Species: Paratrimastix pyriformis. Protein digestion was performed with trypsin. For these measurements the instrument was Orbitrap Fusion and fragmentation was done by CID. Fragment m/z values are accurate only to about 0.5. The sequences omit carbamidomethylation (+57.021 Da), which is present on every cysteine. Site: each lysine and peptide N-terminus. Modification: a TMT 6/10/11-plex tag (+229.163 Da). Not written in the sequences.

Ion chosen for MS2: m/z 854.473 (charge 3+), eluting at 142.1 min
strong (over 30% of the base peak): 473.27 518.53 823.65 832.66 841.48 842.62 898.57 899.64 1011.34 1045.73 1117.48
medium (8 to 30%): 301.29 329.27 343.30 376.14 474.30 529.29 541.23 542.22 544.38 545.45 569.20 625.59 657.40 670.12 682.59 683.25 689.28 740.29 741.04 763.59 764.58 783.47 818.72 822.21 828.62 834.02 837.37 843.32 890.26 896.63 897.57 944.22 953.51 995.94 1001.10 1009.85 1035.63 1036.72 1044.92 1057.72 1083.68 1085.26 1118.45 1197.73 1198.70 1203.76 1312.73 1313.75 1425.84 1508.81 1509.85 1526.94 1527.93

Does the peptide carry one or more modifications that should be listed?
No modification to report.

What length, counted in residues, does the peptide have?
It has 19 residues.

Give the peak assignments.
301.29 a1; 329.27 b1; 376.14 y1; 473.27 y2; 474.30 y2+i; 518.53 y8^2; 541.23 b3; 542.22 b3+i; 544.38 y3; 545.45 y3+i; 569.20 y9^2; 625.59 y10^2; 657.40 y4; 683.25 y11^2; 740.29 y12^2; 783.47 b5; 832.66 b12^2; 841.48 y6; 890.26 y14^2; 896.63 b6; 897.57 b6+i; 898.57 y7; 899.64 y7+i; 944.22 b15-18^2; 1009.85 b16^2; 1011.34 y16^2; 1035.63 y8; 1044.92 b17^2; 1117.48 y18^2; 1197.73 b8; 1198.70 b8+i; 1312.73 b9; 1313.75 b9+i; 1425.84 b10; 1508.81 b11-18; 1509.85 b11-18+i; 1526.94 b11; 1527.93 b11+i

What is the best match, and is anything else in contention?
VPDELLWDDLTHGPSLAPK - secure

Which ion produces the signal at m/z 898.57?
Peak m/z 898.57 -> y7: the last 7 residues (GPSLAPK), charge 1+.

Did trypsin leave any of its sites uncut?
Zero missed sites.

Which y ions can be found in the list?
y1, y2, y3, y4, y6, y7, y8, y9, y10, y11, y12, y14, y16 and y18.